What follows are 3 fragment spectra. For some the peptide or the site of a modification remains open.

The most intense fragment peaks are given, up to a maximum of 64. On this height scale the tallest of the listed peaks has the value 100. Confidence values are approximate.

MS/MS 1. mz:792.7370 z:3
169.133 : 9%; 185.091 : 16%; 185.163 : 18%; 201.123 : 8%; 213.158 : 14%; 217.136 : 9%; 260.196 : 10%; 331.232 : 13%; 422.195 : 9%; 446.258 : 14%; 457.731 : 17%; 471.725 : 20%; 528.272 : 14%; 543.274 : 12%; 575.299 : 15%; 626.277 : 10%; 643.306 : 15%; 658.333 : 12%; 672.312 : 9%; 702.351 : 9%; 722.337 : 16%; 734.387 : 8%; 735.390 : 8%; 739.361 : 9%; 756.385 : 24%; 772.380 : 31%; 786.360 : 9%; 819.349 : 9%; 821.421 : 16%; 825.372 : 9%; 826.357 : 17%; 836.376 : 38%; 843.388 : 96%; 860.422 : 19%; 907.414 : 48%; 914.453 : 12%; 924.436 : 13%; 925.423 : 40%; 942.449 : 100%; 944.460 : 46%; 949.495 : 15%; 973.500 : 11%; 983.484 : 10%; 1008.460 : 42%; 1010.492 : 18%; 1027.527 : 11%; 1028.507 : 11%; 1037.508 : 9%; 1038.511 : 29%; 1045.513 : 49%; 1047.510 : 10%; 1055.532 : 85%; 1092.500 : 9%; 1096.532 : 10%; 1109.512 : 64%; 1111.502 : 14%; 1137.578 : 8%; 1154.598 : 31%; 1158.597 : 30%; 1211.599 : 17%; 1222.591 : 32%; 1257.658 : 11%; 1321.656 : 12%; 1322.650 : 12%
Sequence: ADIKDENGVLVLTTANM[+15.9949]EDALK
How sure: 0.99
Peak assignments:
VL-CO internal 185.16
VL internal 213.16
y2+ 260.20
y3+ 331.23
b8++ 422.20
y4+ 446.26
b9++ 471.73
b10++ 528.27
b5+ 543.27
y5+ 575.30
y6-CH4SO+ 658.33
b6+ 672.31
y6+ 722.34
b14++ 735.39
y7-CH4SO+ 772.38
b7+ 786.36
y7-NH3+ 819.35
b8-H2O+ 825.37
b8-NH3+ 826.36
y7+ 836.38
b8+ 843.39
y8+ 907.41
a9+ 914.45
b9-H2O+ 924.44
b9-NH3+ 925.42
b9+ 942.45
y9-CH4SO+ 944.46
y9+ 1008.46
b10-NH3+ 1038.51
y10-CH4SO+ 1045.51
b10+ 1055.53
y10+ 1109.51
b11-NH3+ 1137.58
b11+ 1154.60
y11-CH4SO+ 1158.60
y11+ 1222.59
y12-CH4SO+ 1257.66
y12+ 1321.66
y12+ isotope 1322.65

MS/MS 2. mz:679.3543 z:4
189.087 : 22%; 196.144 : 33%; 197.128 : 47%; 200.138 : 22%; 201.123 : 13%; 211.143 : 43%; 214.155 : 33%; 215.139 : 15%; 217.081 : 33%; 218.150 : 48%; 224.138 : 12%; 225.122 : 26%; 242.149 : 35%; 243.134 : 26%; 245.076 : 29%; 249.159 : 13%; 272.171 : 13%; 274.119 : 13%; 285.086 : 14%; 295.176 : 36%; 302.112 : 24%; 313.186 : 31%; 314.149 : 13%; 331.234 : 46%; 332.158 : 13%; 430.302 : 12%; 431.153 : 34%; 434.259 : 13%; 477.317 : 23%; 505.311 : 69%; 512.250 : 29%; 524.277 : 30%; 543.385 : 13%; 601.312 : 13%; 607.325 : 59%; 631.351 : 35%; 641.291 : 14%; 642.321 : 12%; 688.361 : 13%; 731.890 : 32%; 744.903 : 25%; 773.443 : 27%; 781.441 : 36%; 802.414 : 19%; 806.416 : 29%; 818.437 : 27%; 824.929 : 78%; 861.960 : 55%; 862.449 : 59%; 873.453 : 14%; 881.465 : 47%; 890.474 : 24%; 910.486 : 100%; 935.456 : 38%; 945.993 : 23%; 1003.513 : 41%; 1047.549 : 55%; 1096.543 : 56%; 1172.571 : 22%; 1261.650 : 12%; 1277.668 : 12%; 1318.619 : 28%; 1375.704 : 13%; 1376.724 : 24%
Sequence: QLAPIWDELGEK[+57.0215]FNDKDDIVIAK
How sure: 0.75
Close rivals: QLAPIWDELGEKFNDK[+57.0215]DDIVIAK - 0.10
The peaks do not settle the modification site.
Peak assignments (first sequence):
y2-H2O+ 200.14
y2-NH3+ 201.12
a2+ 214.16
y2+ 218.15
b2-H2O+ 224.14
b2-NH3+ 225.12
b2+ 242.15
b3-H2O+ 295.18
b3+ 313.19
y3+ 331.23
y4+ 430.30
WDE internal 431.15
b5-H2O+ 505.31
PIWD internal 512.25
y5+ 543.39
y20++++ 601.31
PIWDE internal 641.29
y12++ 731.89
y7+ 773.44
b7-H2O+ 806.42
y14++ 824.93
y15++ 881.47
b8-H2O+ 935.46
y16++ 945.99
y17++ 1003.51
y18++ 1096.54
y11+ 1277.67

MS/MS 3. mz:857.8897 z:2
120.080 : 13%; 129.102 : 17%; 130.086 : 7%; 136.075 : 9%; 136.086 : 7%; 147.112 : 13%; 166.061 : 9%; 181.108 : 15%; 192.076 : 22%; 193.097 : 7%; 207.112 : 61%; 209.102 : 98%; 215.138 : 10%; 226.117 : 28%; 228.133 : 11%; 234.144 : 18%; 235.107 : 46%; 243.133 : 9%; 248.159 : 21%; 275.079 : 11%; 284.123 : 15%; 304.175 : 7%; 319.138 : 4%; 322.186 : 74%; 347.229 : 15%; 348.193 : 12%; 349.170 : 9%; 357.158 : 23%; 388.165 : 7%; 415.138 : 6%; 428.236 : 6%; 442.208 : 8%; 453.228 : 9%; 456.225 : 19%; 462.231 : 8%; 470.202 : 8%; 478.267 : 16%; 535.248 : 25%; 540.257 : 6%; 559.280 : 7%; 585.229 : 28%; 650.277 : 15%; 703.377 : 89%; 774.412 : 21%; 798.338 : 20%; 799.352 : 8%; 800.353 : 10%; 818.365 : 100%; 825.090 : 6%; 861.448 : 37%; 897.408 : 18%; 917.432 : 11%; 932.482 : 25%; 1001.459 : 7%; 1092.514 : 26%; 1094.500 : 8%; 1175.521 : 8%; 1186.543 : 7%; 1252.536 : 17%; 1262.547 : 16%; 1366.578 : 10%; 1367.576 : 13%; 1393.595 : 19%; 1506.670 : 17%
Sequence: AHLMSEEVPADWDSK
How sure: 0.99
Peak assignments:
y1-H2O+ 129.10
y1-NH3+ 130.09
y1+ 147.11
a2+ 181.11
b2+ 209.10
y2+ 234.14
PAD internal 284.12
b3-H2O+ 304.18
b3+ 322.19
y3+ 349.17
b4+ 453.23
PADW internal 470.20
y4+ 535.25
b5+ 540.26
PADWD internal 585.23
y5+ 650.28
b7+ 798.34
y7-H2O+ 800.35
y7+ 818.37
b8+ 897.41
y8+ 917.43
y10+ 1175.52
y11+ 1262.55
y12+ 1393.60
y13+ 1506.67

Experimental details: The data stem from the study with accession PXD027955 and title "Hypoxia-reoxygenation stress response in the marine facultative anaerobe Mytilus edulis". The sample derives from Mytilus edulis. Digestion enzyme: trypsin. The experiment used Q Exactive as its mass spectrometer.